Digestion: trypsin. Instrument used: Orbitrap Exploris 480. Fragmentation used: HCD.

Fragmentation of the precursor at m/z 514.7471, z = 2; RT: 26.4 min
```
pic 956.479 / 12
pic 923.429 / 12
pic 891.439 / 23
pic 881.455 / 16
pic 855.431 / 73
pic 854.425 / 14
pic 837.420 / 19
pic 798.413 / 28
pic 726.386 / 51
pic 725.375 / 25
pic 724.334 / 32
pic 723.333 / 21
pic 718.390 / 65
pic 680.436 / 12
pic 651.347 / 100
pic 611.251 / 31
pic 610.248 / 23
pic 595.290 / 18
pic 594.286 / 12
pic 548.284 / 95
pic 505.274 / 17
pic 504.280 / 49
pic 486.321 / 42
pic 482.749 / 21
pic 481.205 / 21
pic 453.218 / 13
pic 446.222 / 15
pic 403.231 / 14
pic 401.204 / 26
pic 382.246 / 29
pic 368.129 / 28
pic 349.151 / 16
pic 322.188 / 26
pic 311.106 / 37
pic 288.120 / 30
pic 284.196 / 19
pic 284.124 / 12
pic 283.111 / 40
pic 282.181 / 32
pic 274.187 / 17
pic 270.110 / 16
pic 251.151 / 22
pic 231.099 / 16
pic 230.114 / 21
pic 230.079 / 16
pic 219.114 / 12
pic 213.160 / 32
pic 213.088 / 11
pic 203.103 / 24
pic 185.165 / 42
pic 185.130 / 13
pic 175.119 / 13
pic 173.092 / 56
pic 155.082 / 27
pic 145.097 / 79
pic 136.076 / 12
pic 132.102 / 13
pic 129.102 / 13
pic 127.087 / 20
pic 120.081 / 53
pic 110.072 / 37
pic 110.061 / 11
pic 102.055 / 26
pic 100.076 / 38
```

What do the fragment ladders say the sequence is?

The precursor at m/z 514.7471 with charge 2+ has a neutral mass of 1027.480 Da.

We read the y series from the C-terminus, starting from water plus a proton (19.018):
y1 175.119: +156.101 = R
y2 322.188: +147.069 = F
y4 548.284: +226.096 = a gap that may be E + P (this step gives no order)
y6 718.390: +170.106 = a gap that may be A + V, or G + L/I (this step gives no order)
y7 881.455: +163.065 = Y
Delta mass, final y ion to intact peptide (MH+): 147.03 = M(+15.99)

b series (read from the N-terminus; start 1.007, a proton):
b2 311.106: +310.099 = a gap that may be M(+15.99) + Y (this step gives no order)
b3 368.129: +57.023 = G

b 368.129 plus y 548.284 differs from the neutral mass plus two protons by 113.08 = L/I

Reading, N- to C-terminus: M(ox)YGL[226.096]FR (unresolved stretches are given as masses). Leu and Ile weigh the same, so both are written L.

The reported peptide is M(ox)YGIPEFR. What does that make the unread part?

The gap of 226.096 is PE, calculated 226.095.
Calculated mass 1027.480 Da; observed 1027.480 Da.

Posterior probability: 0.99
Annotated peaks:
| m/z | ion |
|---|---|
| 548.284 | y4 |
| 718.390 | y6 |
| 120.081 | imm(F) |
| 283.111 | a2 |
| 311.106 | b2 |
| 368.129 | b3 |
| 102.055 | imm(E) |
| 322.188 | y2 |
| 482.749 | parent-CH4SO++ |
| 881.455 | y7 |
| 175.119 | y1 |
| 136.076 | imm(Y) |